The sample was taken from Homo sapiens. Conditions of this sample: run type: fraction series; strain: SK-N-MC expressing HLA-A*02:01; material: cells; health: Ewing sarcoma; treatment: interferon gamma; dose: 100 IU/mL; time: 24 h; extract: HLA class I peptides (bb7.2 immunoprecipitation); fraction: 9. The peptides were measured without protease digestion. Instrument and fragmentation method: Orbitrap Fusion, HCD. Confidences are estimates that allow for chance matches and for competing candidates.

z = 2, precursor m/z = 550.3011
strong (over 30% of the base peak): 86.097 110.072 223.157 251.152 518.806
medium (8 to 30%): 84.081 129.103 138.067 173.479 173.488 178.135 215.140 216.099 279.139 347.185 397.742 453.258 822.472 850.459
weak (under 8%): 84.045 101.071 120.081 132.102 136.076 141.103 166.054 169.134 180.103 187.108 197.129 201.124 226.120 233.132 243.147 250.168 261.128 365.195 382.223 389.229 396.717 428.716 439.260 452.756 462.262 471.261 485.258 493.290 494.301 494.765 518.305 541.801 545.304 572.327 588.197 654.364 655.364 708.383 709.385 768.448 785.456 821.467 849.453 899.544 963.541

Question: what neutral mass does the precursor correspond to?
1098.588 Da. Working: subtract the proton mass 1.00728 from the m/z, then multiply by 2.

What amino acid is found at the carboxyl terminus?
L/I, leucine or isoleucine.

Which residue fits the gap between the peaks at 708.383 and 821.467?
Taking the difference yields 113.084, in agreement with leucine or isoleucine (L/I), residue mass 113.084.

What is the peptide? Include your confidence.
HLNKSQIM(ox)L
Estimated probability: 99%

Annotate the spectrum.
{"84.05": "imm Q-NH3", "84.08": "imm K-NH3", "86.10": "imm L/I", "101.07": "imm Q", "110.07": "imm H", "132.10": "y1", "215.14": "y2-CH4SO", "216.10": "int(SQ)", "223.16": "a2", "243.15": "int(NK)", "251.15": "b2", "261.13": "y2-H2O", "279.14": "y2", "347.19": "b3-H2O", "365.20": "b3", "493.29": "b4", "518.31": "parent-CH4SO²⁺", "708.38": "b6", "785.46": "y7-CH4SO", "821.47": "b7", "849.45": "y7"}